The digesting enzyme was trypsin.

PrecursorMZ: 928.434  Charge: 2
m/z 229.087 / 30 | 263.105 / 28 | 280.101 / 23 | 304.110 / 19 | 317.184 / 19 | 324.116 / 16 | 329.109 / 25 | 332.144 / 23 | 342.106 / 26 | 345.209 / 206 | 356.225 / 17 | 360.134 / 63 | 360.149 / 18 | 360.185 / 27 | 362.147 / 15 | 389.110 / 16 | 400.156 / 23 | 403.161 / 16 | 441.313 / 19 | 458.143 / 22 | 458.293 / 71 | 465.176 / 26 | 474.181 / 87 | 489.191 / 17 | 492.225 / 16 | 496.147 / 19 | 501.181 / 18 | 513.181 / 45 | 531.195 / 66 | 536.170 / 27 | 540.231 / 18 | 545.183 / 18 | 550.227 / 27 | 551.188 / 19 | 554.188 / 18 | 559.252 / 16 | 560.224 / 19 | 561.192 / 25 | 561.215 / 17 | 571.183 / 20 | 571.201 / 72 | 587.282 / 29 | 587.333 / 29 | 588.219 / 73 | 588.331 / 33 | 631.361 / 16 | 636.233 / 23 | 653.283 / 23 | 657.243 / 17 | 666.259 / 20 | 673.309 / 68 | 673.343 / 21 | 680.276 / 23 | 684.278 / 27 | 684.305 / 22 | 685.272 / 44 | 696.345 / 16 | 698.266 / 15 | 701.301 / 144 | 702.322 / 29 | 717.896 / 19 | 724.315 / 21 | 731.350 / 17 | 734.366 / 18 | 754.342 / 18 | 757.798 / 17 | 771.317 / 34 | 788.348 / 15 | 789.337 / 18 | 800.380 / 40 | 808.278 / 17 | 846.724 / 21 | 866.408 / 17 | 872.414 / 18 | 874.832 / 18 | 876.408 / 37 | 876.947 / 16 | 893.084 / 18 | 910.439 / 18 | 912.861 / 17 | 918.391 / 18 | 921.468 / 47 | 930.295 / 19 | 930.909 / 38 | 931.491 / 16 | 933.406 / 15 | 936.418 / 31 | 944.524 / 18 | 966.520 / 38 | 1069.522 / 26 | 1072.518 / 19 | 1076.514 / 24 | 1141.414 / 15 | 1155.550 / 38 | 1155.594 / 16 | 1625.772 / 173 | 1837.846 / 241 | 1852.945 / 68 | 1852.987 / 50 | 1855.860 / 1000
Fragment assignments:
mz,ion
345.21,y3 +PTK
458.29,y4 +L
587.33,y5 +E
921.47,y8 +GNY
1155.55,y10 +SF
1625.77,y15
360.13,b3 +TEE
474.18,b4 +N
531.20,b5 +G
588.22,b6 +G
701.30,b7 +I
788.35,b8 +S
513.18,b5-H2O
571.20,b6-NH3
684.28,b7-NH3
771.32,b8-NH3
918.39,b9-NH3
332.14,a3
560.22,a6
673.31,a7
1855.86,p
Top hit: TEENGGISFGNYELPTK
Confidence in the match: confident, 99%
Molecular formula: C81H122N20O30
Calculated mass: 1854.8636 Da
Matched intensity: 54%
Bonds covered: 11 of 16
Observed mass: 1854.853 Da